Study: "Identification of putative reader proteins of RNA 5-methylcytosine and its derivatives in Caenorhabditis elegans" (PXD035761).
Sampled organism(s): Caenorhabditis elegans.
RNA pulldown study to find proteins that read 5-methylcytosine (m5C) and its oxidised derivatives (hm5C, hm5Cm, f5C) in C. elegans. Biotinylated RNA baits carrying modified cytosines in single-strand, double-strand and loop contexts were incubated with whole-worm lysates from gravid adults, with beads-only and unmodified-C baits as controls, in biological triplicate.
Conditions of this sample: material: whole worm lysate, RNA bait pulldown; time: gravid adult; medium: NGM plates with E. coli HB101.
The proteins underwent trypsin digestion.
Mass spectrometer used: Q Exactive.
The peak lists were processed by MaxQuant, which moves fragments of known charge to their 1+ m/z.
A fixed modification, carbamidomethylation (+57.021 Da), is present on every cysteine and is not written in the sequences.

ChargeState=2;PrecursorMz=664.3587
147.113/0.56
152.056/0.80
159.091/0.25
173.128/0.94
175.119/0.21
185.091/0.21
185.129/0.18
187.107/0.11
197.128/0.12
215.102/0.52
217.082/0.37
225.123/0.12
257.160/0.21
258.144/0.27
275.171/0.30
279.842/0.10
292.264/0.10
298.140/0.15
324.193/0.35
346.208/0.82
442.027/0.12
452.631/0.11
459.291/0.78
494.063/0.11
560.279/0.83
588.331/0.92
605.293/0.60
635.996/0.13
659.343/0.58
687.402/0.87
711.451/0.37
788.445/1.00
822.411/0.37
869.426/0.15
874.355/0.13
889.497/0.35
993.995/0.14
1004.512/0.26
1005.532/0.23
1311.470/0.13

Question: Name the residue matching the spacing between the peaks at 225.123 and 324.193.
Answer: Gap of 99.070 observed, consistent with residue mass 99.068 for valine (V).

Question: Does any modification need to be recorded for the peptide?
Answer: The answer is yes: cyclisation to pyroglutamate on the N-terminus.

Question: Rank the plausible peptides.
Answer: [Gln->pyro-Glu]-QLVDTTVEIAQK
Chance of being right: 0.99
Lower-ranked matches: none in contention

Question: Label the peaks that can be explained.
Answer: 147.11 (y1), 185.13 (internal-IA), 187.11 (internal-VD-CO), 197.13 (a2), 215.10 (internal-VD), 217.08 (internal-DT), 225.12 (b2), 257.16 (y2-H2O), 258.14 (y2-NH3), 275.17 (y2), 324.19 (b3), 346.21 (y3), 459.29 (y4), 588.33 (y5), 687.40 (y6), 788.45 (y7), 869.43 (b8), 889.50 (y8), 1004.51 (y9)

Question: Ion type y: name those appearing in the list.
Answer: y1, y2, y3, y4, y5, y6, y7, y8 and y9.

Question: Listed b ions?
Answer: b2, b3 and b8.

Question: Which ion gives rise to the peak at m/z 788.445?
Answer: m/z 788.445 represents y7, namely the last 7 residues (TVEIAQK), charge 1+.